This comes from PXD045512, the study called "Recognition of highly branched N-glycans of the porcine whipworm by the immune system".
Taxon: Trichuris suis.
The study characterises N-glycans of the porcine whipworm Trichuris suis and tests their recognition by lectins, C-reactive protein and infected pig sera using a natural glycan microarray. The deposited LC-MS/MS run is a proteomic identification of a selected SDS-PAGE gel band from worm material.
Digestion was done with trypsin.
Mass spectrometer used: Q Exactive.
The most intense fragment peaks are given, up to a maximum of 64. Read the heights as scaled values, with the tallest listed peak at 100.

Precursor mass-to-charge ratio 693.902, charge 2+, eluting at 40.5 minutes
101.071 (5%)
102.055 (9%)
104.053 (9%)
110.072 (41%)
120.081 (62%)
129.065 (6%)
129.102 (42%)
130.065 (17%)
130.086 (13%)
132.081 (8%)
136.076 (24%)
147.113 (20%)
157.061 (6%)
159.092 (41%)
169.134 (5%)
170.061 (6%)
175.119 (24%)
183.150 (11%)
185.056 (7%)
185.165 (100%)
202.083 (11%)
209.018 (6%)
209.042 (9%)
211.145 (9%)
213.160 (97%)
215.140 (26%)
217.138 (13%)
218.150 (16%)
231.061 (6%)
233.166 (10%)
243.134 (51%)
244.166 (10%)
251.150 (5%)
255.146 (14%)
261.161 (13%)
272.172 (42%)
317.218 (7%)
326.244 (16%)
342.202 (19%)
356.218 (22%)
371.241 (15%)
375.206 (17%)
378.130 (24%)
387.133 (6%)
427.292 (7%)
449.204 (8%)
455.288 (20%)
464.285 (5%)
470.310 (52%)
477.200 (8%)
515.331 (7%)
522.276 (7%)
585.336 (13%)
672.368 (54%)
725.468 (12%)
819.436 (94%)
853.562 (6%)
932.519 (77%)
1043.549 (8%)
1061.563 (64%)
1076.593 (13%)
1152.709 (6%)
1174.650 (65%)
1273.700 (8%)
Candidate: IVIELFSDVVPR
Chance of being right: 0.99
PTMs: none | Explained intensity: 68% | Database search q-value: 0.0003
Fragment annotation:
- 102.055: imm. E
- 120.081: imm. F
- 175.119: y1
- 185.165: a2
- 213.160: b2
- 215.140: IE-CO internal
- 233.166: LF-CO internal
- 243.134: IE internal
- 255.146: y2-NH3
- 261.161: LF internal
- 272.172: y2
- 326.244: b3
- 342.202: VIE internal
- 356.218: IEL internal
- 371.241: y3
- 427.292: a4
- 449.204: FSDV internal
- 455.288: b4
- 470.310: y4
- 522.276: y9-H2O²⁺
- 585.336: y5
- 672.368: y6
- 819.436: y7
- 932.519: y8
- 1043.549: y9-H2O
- 1061.563: y9
- 1174.650: y10